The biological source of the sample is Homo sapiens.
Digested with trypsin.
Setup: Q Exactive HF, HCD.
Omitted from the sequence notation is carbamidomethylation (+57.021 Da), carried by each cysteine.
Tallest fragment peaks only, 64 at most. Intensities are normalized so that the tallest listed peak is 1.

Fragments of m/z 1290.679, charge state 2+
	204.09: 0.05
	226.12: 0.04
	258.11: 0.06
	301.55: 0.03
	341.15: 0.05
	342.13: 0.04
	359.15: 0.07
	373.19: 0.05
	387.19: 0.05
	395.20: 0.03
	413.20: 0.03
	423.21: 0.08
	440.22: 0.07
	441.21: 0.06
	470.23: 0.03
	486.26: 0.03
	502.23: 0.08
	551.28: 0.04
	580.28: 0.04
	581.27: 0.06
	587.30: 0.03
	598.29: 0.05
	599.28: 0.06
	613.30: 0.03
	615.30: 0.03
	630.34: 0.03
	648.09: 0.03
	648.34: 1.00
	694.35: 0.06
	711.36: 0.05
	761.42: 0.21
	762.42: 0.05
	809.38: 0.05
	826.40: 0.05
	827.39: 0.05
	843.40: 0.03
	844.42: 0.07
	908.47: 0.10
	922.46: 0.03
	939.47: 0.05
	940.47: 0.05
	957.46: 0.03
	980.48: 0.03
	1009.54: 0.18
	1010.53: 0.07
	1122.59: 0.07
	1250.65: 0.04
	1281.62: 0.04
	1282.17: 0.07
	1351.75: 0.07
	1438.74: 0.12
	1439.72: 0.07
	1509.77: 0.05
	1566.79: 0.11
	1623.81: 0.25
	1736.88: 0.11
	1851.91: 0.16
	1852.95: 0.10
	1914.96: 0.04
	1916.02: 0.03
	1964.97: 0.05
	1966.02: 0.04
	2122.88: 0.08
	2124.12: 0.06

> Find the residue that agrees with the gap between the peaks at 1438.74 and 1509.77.
The spacing comes out at 71.03. That corresponds to alanine (A), residue mass 71.04.

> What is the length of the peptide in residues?
The peptide has 24 residues.

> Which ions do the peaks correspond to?
551.28: y_4; 648.34: y_5; 761.42: y_6; 908.47: y_7; 1009.54: y_8; 1351.75: y_11; 1438.74: y_12; 1509.77: y_13; 1566.79: y_14; 1623.81: y_15; 258.11: b_2; 359.15: b_3; 844.42: b_8; 341.15: b_3-18; 342.13: b_3-17; 440.22: b_4-18; 441.21: b_4-17; 598.29: b_6-18; 599.28: b_6-17; 711.36: b_7-18; 826.40: b_8-18; 827.39: b_8-17; 939.47: b_9-18; 940.47: b_9-17; 1914.96: b_19-18; 1282.17: parent-17^2; 226.12: int. PQ; 373.19: int. PQF; 502.23: int. PQFE

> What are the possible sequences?
QETVGTLDLGGASTQITFLPQFEK, 0.99

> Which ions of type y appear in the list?
y4, y5, y6, y7, y8, y11, y12, y13, y14 and y15.

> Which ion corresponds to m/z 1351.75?
m/z 1351.75 corresponds to y_11, i.e. the last 11 residues (TQITFLPQFEK), charge 1+.

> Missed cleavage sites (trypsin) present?
No, none.